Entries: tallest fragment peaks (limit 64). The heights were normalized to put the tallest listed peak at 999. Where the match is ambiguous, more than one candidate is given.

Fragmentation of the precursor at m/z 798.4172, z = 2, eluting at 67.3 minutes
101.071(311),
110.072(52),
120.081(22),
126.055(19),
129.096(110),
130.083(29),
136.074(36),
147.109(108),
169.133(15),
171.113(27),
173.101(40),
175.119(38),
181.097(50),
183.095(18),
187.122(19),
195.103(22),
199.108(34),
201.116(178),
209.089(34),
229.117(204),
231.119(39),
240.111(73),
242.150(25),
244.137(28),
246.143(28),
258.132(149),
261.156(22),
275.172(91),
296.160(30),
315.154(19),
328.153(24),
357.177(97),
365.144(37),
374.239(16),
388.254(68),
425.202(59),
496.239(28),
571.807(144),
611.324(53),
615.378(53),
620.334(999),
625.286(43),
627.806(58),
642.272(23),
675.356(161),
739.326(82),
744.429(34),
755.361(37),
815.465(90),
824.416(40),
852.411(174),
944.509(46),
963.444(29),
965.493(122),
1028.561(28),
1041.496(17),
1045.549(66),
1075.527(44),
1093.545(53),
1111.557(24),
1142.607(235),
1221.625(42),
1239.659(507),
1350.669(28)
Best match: VEQPPTEAENIIQK
P(correct): 0.99
Close rivals: none
Precursor error: -0.3 ppm; Intensity explained: 69%; Source protein: phosphatidylinositol-3,4,5-trisphosphate 5-phosphatase (INPP5D, A0A8V0ZTL7); Organism: Gallus gallus; Measured neutral mass: 1594.820 Da
Assignments: [(101.071, "immonium Q"), (171.113, "internal-PT-CO"), (181.097, "internal-PT-H2O"), (199.108, "internal-PT"), (229.117, "b2"), (242.150, "internal-IQ"), (275.172, "y2"), (296.160, "internal-PPT"), (328.153, "internal-PTE"), (357.177, "b3"), (388.254, "y3"), (425.202, "internal-PPTE"), (496.239, "internal-PPTEA"), (571.807, "y10++"), (611.324, "y11-H2O++"), (615.378, "y5"), (620.334, "y11++"), (625.286, "internal-PPTEAE"), (642.272, "internal-PTEAEN"), (675.356, "y12-H2O++"), (744.429, "y6"), (815.465, "y7"), (824.416, "a8"), (852.411, "b8"), (944.509, "y8"), (963.444, "b9-H2O"), (1045.549, "y9"), (1142.607, "y10"), (1239.659, "y11")]

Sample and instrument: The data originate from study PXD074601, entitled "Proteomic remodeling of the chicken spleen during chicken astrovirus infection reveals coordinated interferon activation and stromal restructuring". Sample source (organism): Gallus gallus. Conditions of this sample: strain: specific-pathogen-free White Leghorn; material: spleen; time: 4 days post-infection. The peptides come from proteins digested with trypsin. Spectra from Q Exactive.